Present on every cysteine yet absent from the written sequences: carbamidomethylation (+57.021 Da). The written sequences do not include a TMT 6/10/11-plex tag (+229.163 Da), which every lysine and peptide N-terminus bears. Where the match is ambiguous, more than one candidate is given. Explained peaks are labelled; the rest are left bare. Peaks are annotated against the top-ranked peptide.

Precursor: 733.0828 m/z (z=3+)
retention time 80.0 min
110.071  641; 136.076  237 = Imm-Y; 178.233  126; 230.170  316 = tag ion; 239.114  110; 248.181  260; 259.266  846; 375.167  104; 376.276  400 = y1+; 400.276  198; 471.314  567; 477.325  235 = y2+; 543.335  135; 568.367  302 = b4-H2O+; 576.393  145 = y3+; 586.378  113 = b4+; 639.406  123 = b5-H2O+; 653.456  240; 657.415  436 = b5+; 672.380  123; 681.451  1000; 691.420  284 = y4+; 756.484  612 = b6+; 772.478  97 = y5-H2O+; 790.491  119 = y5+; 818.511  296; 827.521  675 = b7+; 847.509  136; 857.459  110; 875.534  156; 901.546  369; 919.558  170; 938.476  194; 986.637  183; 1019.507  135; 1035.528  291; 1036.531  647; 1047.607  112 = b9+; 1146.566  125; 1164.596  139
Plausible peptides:
* GVLSAVAYGATSTVDVTK | 0.90
Share of listed intensity explained: 37%
Cleavages seen: 10 of 17
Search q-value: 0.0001
Organism: Bacillus subtilis
Neutral mass: 2196.227 Da

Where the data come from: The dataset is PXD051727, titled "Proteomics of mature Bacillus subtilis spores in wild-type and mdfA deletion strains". This sample is of Bacillus subtilis PY79 origin. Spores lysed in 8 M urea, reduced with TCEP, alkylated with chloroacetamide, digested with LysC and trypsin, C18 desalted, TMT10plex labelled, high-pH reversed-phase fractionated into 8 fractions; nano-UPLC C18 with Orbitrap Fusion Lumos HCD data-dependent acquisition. Sample conditions: strain: PY79; material: mature spores; extract: high pH reversed-phase peptide fraction; fraction: 6. Digestion of the proteins employed trypsin.